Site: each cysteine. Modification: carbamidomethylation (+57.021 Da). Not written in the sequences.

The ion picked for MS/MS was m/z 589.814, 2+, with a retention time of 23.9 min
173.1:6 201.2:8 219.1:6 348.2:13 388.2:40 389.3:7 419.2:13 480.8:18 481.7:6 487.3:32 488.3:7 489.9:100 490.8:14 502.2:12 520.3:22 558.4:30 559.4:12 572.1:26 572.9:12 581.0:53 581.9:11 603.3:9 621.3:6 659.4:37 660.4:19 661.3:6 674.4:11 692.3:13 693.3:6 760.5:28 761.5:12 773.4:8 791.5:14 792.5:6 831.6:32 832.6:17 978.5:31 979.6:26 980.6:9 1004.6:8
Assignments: 388.2 (y3); 487.3 (y4); 558.4 (y5); 659.4 (y6); 760.5 (y7); 831.6 (y8); 978.5 (y9); 489.9 (y9 2+); 201.2 (b2); 348.2 (b3); 419.2 (b4); 520.3 (b5); 621.3 (b6); 692.3 (b7); 791.5 (b8); 1004.6 (b10); 480.8 (y9-H2O 2+); 502.2 (b5-H2O); 603.3 (b6-H2O); 674.4 (b7-H2O); 773.4 (b8-H2O); 173.1 (a2); 581.0 (precursor-H2O 2+); 389.3 (y3 isotope); 488.3 (y4 isotope); 559.4 (y5 isotope); 660.4 (y6 isotope); 693.3 (b7 isotope); 761.5 (y7 isotope); 792.5 (b8 isotope); 832.6 (y8 isotope)
First choice: TVM[Oxidation]ATTAVNVR
Confidence: very strong, 99%
Modified residues: oxidation on M3
Elemental formula: C48H87N15O17S
Share of listed intensity explained: 84%
Backbone bonds with an ion: 8 of 10
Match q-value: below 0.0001

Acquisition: The sample is from Cutibacterium granulosum DSM 20700. Enzyme used for proteolysis: trypsin. Data were collected with CID fragmentation on Orbitrap Fusion Lumos. Expect fragment mass errors of up to 0.5 m/z.